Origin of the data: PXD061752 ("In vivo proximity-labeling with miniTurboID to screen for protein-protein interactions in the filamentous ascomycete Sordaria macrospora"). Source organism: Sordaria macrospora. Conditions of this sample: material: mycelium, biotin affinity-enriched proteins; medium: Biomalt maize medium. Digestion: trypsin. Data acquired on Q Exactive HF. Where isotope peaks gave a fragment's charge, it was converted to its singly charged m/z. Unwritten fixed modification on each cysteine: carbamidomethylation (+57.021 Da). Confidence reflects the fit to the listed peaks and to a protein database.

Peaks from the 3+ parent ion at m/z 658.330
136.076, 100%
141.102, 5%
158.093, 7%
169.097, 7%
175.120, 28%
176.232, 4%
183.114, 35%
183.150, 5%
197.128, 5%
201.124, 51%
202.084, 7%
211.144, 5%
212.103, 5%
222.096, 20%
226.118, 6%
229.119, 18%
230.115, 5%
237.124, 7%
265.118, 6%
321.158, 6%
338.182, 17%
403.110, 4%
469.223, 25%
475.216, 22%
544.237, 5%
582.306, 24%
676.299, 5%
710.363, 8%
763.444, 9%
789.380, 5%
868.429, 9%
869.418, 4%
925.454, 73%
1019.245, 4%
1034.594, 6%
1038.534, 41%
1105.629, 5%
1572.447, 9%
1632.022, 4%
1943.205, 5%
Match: EVYTSNLQLGGTQIMYR (99%)
Modified residues: none
Chemical formula: C86H137N23O28S
Calculated mass: 1971.9724 Da
Cleavages seen: 9 of 16
Protein: Biotin carboxylase (SMACR_09567, A0A8S8ZG96)
Taxon: Sordaria macrospora
Assigned peaks: y1 at 175.120, y2 at 338.182, y3 at 469.223, y4 at 582.306, y5 at 710.363, y7 at 868.429, y8 at 925.454, y9 at 1038.534, b2 at 229.119, y1-NH3 at 158.093, y2-NH3 at 321.158, b4-H2O at 475.216, b6-H2O at 676.299, b7-H2O at 789.380, a2 at 201.124, internal TQ-H2O at 212.103, internal TQ at 230.115, internal YT-CO at 237.124, internal YT at 265.118, immonium Y at 136.076